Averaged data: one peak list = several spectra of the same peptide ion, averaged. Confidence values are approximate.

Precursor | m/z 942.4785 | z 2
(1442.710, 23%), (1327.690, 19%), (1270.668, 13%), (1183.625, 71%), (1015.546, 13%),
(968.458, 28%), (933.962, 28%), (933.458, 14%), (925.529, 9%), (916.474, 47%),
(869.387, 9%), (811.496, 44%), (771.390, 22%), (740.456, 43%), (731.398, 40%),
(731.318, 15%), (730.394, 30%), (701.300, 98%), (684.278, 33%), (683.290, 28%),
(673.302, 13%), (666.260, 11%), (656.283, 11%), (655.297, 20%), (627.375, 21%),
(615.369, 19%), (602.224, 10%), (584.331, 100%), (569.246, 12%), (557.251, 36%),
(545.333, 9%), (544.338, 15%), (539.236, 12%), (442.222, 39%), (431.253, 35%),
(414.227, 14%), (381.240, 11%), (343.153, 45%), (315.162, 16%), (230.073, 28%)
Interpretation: N[Deamidated]NIVDGSPAVWDALGLNK - more likely than not; alternatively NN[Deamidated]IVDGSPAVWDALGLNK - less likely
Same sequence; the site is what is uncertain.
Taxon: Zea mays
Interpreted peaks, assuming the first: {"y4": 431.25, "y5": 544.34, "y6": 615.37, "y7": 730.39, "y8": 916.47, "y9": 1015.55, "y11": 1183.63, "y12": 1270.67, "y13": 1327.69, "y14": 1442.71, "y15++": 771.39, "b2": 230.07, "b3": 343.15, "b4": 442.22, "b5": 557.25, "b7": 701.30, "b9": 869.39, "b10": 968.46, "y4-NH3": 414.23, "b5-H2O": 539.24, "b7-H2O": 683.29, "b7-NH3": 684.28, "a3": 315.16, "a7": 673.30, "parent-H2O++": 933.46, "parent-NH3++": 933.96, "y5 iso1": 545.33}

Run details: Sample organism: Zea mays. Ions fragmented via CID.